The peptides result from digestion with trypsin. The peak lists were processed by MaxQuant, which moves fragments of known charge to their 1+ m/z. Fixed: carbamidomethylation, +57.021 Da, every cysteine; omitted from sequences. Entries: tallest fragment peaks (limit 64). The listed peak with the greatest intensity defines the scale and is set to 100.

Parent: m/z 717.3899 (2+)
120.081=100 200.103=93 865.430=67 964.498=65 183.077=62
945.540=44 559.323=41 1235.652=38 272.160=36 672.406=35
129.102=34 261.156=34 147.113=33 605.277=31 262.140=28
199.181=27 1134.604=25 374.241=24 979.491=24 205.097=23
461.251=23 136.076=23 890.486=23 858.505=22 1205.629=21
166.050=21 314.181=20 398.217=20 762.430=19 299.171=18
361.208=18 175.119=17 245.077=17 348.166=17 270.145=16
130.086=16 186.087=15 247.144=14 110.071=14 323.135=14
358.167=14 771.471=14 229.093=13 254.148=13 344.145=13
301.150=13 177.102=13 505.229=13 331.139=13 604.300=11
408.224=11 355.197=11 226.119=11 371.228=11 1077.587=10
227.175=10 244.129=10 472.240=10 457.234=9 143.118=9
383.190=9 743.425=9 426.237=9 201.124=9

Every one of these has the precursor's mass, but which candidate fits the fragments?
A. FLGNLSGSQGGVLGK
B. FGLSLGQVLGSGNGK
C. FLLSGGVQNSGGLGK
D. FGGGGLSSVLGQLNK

FGGGGLSSVLGQLNK, labeled D. Tally of matched b and y ions: 2 for A, 2 for B, 3 for C and 9 for D.

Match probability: 99%
Peaks accounted for:
147.11 → y1
261.16 → y2
374.24 → y3
559.32 → y5
672.41 → y6
771.47 → y7
858.51 → y8
945.54 → y9
205.10 → b2
129.10 → y1-H2O
130.09 → y1-NH3
244.13 → y2-NH3
177.10 → a2
229.09 → GGGG internal
299.17 → LGQ internal
120.08 → immonium F